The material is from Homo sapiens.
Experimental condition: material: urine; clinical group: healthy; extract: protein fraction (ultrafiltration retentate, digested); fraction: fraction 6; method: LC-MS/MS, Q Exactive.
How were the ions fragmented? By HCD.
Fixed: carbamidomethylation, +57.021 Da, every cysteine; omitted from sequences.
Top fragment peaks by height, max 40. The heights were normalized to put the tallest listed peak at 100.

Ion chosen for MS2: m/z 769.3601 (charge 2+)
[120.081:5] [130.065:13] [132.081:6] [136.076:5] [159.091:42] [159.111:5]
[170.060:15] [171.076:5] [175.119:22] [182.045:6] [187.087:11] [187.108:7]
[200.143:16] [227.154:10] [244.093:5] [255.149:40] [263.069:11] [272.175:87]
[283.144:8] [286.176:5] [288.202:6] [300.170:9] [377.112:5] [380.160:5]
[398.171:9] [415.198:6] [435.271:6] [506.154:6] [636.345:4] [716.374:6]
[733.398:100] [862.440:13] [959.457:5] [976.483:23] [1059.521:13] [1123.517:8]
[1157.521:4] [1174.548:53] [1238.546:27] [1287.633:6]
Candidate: WIDM[+15.9949]NEPSNFIR, probability 0.99
Modifications: oxidation on M4
Error: +1.6 ppm
Bond coverage: 9 of 11
Taxon: Homo sapiens
Stretches of unproven order: W1-I2, S8-N9
Peak assignments:
175.119  y1
288.202  y2
435.271  y3
636.345  y5
733.398  y6
862.440  y7
976.483  y8
1123.517  y9
1238.546  y10
300.170  b2
415.198  b3
716.374  y6-NH3
959.457  y8-NH3
1059.521  y9-CH4SO
1174.548  y10-CH4SO
1287.633  y11-CH4SO
272.175  a2
244.093  int NE
263.069  int DM[+15.9949]
377.112  int DM[+15.9949]N
506.154  int DM[+15.9949]NE
120.081  immonium F
159.091  immonium W